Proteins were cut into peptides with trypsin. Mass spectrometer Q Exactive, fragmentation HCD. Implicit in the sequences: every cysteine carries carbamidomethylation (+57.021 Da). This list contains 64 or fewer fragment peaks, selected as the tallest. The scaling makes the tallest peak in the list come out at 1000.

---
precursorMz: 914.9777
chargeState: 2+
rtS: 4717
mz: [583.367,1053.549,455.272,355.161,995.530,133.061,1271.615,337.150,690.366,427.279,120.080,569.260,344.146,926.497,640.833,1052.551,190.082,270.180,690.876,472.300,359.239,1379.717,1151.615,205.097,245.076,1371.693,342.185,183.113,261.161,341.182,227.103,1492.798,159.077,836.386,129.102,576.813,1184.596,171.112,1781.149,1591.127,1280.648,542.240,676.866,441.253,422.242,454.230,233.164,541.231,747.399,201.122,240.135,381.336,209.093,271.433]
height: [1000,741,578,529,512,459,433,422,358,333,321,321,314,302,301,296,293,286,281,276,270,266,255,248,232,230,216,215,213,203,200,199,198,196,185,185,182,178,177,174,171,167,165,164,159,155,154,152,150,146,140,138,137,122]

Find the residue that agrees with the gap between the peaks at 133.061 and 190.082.
Gap of 57.021 observed, consistent with residue mass 57.021 for glycine (G).

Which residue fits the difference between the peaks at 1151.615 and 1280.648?
The gap is 129.033, which matches glutamate (E), residue mass 129.043.

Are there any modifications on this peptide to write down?
No modification to report.

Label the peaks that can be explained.
F immonium	120.080
y1	133.061
y2	190.082
y3	337.150
b3	342.185
internal DEV	344.146
internal PEQ	355.161
b4	441.253
b11^2	640.833
b12^2	690.366
b10	1151.615
b11	1280.648
y12-NH3	1371.693
b12	1379.717
b13	1492.798

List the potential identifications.
  RANVKPEQIDEVIFGN	0.99

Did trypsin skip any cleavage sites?
1, namely after R1.

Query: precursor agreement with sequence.
The computed m/z is 914.9812; the error is therefore -3.9 ppm.